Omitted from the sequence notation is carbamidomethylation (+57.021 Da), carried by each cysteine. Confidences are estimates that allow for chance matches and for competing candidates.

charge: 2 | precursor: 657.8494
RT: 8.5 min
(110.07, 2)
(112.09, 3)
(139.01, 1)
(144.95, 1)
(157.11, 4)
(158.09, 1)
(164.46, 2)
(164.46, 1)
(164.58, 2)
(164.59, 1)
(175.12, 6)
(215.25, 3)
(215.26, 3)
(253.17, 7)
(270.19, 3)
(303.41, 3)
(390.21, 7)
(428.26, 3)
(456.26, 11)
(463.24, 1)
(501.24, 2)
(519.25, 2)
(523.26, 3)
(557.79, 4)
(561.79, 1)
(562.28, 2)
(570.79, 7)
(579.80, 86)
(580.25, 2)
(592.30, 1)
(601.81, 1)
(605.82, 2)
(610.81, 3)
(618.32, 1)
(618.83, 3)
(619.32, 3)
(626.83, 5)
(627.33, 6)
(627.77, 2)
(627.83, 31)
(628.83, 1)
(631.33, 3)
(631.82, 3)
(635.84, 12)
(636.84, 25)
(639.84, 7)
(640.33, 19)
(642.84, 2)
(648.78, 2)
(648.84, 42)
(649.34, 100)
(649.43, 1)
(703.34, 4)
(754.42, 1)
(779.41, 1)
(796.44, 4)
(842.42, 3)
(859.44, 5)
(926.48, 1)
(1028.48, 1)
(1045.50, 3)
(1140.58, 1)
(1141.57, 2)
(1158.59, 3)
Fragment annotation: 175.12 y1, 390.21 y4, 519.25 y5, 859.44 y8, 1045.50 y10, 523.26 y10²⁺, 270.19 b2, 456.26 b4, 796.44 b7, 463.24 b8²⁺, 1140.58 b11, 570.79 b11²⁺, 157.11 y1-H2O, 158.09 y1-NH3, 501.24 y5-H2O, 842.42 y8-NH3, 1028.48 y10-NH3, 592.30 y11-H2O²⁺, 253.17 b2-NH3, 779.41 b7-NH3, 561.79 b11-H2O²⁺, 562.28 b11-NH3²⁺, 428.26 a4, 648.84 prec-H2O²⁺, 649.34 prec-NH3²⁺, 112.09 Imm-R-NH3
ID: LRGEPSREGTGR
Confidence: 98%
Calculated monoisotopic mass: 1313.6800 Da; Intensity explained: 47%; Cleavages seen: 5 of 11; Protein match: Amine oxidase, flavin-containing (NITINOP_0921, A0A0S4KRQ6); Neutral mass: 1313.684 Da; Residues the ladder does not order: L1-R2, G3-E4, P5-R7, G9-G11

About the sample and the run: Taxon: Candidatus Nitrospira inopinata. Digestion: trypsin. Acquisition: HCD on Q Exactive HF.